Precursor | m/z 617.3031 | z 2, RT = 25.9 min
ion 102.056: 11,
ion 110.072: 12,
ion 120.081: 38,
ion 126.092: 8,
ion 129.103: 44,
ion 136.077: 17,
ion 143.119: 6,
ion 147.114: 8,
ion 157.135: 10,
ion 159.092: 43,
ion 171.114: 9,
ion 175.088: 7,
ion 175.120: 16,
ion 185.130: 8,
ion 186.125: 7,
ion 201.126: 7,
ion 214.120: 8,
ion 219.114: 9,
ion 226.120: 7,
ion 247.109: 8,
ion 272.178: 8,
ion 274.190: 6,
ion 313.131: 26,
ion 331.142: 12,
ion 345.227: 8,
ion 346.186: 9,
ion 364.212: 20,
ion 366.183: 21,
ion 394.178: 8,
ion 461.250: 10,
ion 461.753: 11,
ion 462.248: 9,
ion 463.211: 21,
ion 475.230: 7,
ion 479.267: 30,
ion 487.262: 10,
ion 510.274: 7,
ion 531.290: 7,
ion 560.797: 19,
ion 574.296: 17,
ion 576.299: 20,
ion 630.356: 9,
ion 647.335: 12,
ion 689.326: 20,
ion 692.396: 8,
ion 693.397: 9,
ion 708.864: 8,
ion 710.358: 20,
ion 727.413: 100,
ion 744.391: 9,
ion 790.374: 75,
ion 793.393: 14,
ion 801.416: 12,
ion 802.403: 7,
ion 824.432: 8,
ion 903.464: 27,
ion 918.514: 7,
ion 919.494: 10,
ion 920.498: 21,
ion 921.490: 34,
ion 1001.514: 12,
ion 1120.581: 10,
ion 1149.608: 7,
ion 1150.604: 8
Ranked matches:
#1 GSWITDVEGNR 99%
Chemical formula: C52H80N16O19; Monoisotopic mass: 1232.5786 Da; Mass error: +10.6 ppm; Share of listed intensity explained: 26%; Cleavages seen: 7 of 10; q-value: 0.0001; Protein match: Aminotransferase class-III (DEACI_1161, A0A8S0XVT4); Residues: 42-52; Taxon: Acididesulfobacillus acetoxydans; Measured neutral mass: 1232.592 Da; Order taken from the database: G1-W3, G9-N10
Fragment matches: y1 at 175.12 | y3 at 346.19 | y4 at 475.23 | y5 at 574.30 | y6 at 689.33 | y7 at 790.37 | y8 at 903.46 | b3 at 331.14 | b3-H2O at 313.13 | imm E at 102.06 | imm W at 159.09

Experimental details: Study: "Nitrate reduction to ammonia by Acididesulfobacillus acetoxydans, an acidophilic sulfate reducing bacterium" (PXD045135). The sample was taken from Acididesulfobacillus acetoxydans. Recorded for this sample: strain: DSM 29876; material: cells; medium: anoxic basal medium with glycerol and yeast extract; time: mid-exponential phase; treatment: nitrate as electron acceptor (20 mM nitrate). Cleavage enzyme: trypsin. Mass spectrometer Orbitrap Exploris 480, fragmentation HCD.